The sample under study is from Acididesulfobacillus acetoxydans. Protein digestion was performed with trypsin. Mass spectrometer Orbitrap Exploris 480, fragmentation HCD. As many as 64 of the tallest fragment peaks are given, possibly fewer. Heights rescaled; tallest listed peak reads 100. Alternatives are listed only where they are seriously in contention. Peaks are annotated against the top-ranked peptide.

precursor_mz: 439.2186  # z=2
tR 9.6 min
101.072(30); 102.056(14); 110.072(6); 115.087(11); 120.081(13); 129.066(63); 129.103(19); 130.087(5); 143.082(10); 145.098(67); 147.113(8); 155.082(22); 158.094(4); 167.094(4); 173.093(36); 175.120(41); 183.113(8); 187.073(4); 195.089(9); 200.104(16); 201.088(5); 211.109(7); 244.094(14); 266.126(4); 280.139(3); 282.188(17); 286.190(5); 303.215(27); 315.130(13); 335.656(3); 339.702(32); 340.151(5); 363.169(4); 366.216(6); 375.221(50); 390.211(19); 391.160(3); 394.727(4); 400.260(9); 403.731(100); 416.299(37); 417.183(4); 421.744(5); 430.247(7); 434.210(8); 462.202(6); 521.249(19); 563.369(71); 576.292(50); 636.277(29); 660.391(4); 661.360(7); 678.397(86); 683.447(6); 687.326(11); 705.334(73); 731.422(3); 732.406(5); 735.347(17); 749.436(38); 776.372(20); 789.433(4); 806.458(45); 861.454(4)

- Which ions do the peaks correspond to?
  705.33 [y5], 145.10 [a2], 576.29 [y4], 175.12 [y1], 173.09 [b2], 155.08 [b2-H2O], 776.37 [y6], 390.21 [y3], 102.06 [immonium E], 687.33 [y5-H2O], 158.09 [y1-NH3], 280.14 [y4-NH3 2+]

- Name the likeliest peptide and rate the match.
  1. TAEWNTR [0.90]